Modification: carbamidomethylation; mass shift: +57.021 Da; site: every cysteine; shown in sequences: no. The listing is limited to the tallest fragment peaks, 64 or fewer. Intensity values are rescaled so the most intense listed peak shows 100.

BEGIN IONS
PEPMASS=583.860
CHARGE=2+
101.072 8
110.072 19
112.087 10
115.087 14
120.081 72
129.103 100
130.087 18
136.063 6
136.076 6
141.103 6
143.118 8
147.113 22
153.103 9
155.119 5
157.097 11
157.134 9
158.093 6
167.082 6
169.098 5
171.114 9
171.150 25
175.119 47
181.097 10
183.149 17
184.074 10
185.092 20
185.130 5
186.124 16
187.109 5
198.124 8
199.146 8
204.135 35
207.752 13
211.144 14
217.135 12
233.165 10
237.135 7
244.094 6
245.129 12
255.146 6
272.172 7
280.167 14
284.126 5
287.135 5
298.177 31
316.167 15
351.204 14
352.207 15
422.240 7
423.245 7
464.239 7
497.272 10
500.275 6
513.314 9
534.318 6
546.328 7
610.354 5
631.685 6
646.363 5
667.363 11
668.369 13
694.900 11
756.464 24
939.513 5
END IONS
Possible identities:
1) SPIIPISAQLK - 99%
Modifications: none
Calculated mass: 1165.7071 Da
Matched intensity: 30%
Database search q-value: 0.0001
Order not shown by the fragments: S1-P2, P5-I6, S7-L10
Peak identities: 101.072 is Q immonium | 129.103 is y1-H2O | 130.087 is y1-NH3 | 147.113 is y1 | 157.097 is a2 | 167.082 is b2-H2O | 185.092 is b2 | 280.167 is b3-H2O | 298.177 is b3 | 546.328 is y5 | 756.464 is y7

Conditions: This sample is of Neurospora crassa origin. The sample: strain: FGSC 2489; genotype: wild type; medium: Vogel's salts, pre-grown on 2% sucrose; treatment: D-xylose; dose: 2 mM; time: 2 minute; extract: IMAC phosphopeptide enrichment. The proteins underwent trypsin digestion. What were the spectra measured on? Q Exactive.